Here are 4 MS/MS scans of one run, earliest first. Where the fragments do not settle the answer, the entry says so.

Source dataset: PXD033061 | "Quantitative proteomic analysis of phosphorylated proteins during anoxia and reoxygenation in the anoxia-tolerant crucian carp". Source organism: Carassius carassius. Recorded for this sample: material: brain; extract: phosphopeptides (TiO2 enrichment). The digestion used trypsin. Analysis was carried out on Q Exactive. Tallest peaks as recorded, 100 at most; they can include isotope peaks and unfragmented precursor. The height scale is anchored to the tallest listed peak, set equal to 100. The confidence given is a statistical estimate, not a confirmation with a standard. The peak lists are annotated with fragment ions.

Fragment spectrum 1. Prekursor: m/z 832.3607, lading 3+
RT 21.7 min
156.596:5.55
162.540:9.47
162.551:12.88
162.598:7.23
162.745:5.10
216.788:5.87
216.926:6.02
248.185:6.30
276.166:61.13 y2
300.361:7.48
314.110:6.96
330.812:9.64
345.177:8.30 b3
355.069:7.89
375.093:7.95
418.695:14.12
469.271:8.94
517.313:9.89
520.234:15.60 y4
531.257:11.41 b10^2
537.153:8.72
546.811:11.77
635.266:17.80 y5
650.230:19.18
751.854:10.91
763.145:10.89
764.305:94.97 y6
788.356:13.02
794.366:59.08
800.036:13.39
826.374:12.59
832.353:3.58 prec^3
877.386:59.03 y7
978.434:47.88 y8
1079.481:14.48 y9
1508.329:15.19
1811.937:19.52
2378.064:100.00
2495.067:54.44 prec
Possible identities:
  KTDGVKESSES[Phospho]TSTTIEDEDTR [35%]
  KTDGVKESSESTS[Phospho]TTIEDEDTR [30%]
  KTDGVKESSEST[Phospho]STTIEDEDTR [10%]
  KTDGVKESS[Phospho]ESTSTTIEDEDTR [5%]
  anything else [20%]

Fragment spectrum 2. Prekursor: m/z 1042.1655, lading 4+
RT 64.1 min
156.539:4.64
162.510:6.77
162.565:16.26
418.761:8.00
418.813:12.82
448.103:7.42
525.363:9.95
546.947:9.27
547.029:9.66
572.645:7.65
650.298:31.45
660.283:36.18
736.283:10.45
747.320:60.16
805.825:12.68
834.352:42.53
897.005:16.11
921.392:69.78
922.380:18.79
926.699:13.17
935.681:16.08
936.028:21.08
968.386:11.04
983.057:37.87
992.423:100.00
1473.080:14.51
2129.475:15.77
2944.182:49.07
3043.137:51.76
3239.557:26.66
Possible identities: none found

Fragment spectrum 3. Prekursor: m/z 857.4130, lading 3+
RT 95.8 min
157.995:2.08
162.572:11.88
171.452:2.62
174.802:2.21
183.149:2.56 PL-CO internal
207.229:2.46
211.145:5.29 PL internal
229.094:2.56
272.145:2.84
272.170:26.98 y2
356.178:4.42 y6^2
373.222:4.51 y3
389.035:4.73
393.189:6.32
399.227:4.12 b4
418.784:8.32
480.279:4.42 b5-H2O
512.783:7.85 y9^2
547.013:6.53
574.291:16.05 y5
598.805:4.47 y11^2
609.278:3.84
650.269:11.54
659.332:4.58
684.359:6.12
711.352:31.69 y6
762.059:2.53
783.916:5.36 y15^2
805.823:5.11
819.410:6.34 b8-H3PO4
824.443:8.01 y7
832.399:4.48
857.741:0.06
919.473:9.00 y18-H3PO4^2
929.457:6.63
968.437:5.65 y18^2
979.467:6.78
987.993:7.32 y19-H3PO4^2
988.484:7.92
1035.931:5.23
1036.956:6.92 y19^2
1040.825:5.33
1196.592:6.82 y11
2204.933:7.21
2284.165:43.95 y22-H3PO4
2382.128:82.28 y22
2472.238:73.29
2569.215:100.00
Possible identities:
  TSPLVHS[Phospho]DSSLGLGDSLLHNSTPR [65%]
  TSPLVHSDS[Phospho]SLGLGDSLLHNSTPR [25%]
  TSPLVHSDSS[Phospho]LGLGDSLLHNSTPR [5%]

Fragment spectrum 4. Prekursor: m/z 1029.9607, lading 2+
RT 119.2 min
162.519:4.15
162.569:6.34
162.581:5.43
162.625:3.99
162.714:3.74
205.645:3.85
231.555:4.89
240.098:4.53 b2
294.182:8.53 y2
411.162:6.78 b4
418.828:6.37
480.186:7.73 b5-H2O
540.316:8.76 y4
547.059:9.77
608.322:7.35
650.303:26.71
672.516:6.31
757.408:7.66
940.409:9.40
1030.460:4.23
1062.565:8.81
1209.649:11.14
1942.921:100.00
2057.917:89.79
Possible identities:
  [Gln->pyro-Glu]-QQGNSVSS[Phospho]PKDNVDVFFK [30%]
  [Gln->pyro-Glu]-QQGNS[Phospho]VSSPKDNVDVFFK [20%]
  [Gln->pyro-Glu]-QQGNSVS[Phospho]SPKDNVDVFFK [10%]
  anything else [40%]